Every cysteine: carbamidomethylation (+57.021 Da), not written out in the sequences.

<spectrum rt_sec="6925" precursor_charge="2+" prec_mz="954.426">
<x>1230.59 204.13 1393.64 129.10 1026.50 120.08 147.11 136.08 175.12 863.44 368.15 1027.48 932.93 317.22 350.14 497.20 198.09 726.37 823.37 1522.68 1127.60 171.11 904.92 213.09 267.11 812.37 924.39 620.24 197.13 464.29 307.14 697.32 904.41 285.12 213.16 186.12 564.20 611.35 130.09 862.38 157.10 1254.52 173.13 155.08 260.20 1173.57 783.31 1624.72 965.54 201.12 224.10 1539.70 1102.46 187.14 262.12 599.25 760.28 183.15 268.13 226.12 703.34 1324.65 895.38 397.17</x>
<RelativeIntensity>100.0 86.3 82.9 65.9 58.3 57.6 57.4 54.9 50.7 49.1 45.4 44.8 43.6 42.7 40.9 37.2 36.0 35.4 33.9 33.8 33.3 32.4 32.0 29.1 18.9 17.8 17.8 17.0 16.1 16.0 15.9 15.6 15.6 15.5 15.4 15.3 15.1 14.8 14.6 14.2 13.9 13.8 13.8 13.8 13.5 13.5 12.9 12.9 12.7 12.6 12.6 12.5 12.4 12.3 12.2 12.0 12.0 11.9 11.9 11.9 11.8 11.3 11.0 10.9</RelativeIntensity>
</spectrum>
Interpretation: (carb)-GPSTEYGFYHDFFLGK, 0.99
Bond coverage: 15 of 15; Source protein: Threonine--tRNA ligase, mitochondrial (TARS2, Q9BW92); Residues: 154-169; Precursor neutral mass: 1906.837 Da; Stretches of unproven order: none
Labelled peaks: 147.11 [y1], 204.13 [y2], 317.22 [y3], 464.29 [y4], 611.35 [y5], 726.37 [y6], 863.44 [y7], 1026.50 [y8], 1173.57 [y9], 1230.59 [y10], 1393.64 [y11], 697.32 [y11²⁺], 1522.68 [y12], 812.37 [y13²⁺], 904.41 [y15²⁺], 198.09 [b2], 285.12 [b3], 129.10 [y1-H2O], 130.09 [y1-NH3], 186.12 [y2-H2O], 267.11 [b3-H2O], 368.15 [b4-H2O], 497.20 [b5-H2O], 171.11 [int(LG)], 120.08 [imm. F], 136.08 [imm. Y]

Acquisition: Sample origin: Homo sapiens. The sample: run type: fraction series; strain: HEK293; material: cells; dose: 1 mg peptide; fraction: 02. Peptides were produced with trypsin as the protease. MS/MS fragmentation: HCD.